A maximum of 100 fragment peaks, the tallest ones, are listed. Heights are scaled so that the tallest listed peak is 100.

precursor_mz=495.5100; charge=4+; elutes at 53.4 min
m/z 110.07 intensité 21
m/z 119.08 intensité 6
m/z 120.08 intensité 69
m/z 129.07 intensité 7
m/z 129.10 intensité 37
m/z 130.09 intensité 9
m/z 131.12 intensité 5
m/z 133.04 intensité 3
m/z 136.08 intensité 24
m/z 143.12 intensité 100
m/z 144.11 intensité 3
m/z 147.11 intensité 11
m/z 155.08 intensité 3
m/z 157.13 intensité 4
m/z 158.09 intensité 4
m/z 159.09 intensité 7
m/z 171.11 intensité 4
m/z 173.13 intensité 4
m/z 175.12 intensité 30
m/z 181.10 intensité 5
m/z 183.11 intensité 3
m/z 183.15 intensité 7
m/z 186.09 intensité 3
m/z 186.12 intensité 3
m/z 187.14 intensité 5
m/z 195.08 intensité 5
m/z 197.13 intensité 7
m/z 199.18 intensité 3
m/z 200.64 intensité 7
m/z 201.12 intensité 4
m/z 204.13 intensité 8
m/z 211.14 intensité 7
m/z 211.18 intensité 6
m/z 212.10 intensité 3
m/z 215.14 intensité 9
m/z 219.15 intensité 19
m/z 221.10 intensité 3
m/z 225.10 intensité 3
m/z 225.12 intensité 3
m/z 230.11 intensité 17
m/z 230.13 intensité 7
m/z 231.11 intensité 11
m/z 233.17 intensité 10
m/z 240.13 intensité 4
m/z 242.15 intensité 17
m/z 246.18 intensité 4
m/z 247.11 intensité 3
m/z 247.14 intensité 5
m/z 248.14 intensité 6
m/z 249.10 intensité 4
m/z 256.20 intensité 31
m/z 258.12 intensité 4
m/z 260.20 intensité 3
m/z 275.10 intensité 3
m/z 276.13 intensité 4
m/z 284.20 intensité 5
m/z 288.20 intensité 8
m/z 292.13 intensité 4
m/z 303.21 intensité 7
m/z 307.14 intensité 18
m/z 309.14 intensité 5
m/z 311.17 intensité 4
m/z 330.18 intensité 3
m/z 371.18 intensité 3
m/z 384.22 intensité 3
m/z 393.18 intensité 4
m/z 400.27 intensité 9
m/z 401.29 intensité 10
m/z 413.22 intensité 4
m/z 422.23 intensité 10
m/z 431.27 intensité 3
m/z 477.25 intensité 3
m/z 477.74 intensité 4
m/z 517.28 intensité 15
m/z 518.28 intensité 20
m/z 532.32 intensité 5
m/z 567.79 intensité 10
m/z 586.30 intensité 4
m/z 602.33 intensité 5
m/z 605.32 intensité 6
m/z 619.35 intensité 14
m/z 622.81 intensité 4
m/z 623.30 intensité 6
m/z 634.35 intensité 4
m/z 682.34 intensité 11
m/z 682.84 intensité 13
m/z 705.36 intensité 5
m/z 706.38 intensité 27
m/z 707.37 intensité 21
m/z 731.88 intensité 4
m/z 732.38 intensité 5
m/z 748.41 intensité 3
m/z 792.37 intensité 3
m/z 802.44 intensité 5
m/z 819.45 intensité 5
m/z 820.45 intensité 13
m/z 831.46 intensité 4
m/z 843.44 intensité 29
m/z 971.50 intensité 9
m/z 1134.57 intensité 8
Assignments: y1 +R = 175.12, y2 +K = 303.21, y3 +Q = 431.27, y4 +T = 532.32, y5 +S = 619.35, y6 +S = 706.38, y7 +H = 843.44, y7^2+ = 422.23, y8 +Q = 971.50, y9 +Y = 1134.57, y9^2+ = 567.79, y11^2+ +TQ = 682.34, y12^2+ +V = 731.88, b2 +GA = 129.07, b3 +I = 242.15, b5 +QF = 517.28, y1-NH3 = 158.09, y5-NH3 = 602.33, y7-H2O^2+ = 413.22, y8-H2O^2+ = 477.25, y8-NH3^2+ = 477.74, y10-H2O^2+ = 622.81, y10-NH3^2+ = 623.30, internal-TQY = 393.18, imm H = 110.07, imm F = 120.08, imm Y = 136.08, y11^2+ M+1 = 682.84, y12^2+ M+1 = 732.38
Likeliest peptide: GAIQFVTQYQHSSTQKR
P(correct): 0.99
Runners-up: none in contention
Calculated monoisotopic mass: 1978.0021 Da; Bonds covered: 13 of 16; Protein: Protein transport protein Sec23B (Sec23b, Q9D662); Residues: 479-495; Species: Mus musculus; Stretches of unproven order: G1-A2, Q4-F5, T7-Q8

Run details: Source species: Mus musculus. Recorded for this sample: strain: C57BL/6J; material: isolated lung alveolar type 2 cells; genotype: Sftpc I73T knock-in with Emc3 deletion in AT2 cells (I73T/CreERT;Emc3 flox/flox). Cleavage enzyme: trypsin. Precursors were fragmented using HCD; instrument: Q Exactive HF.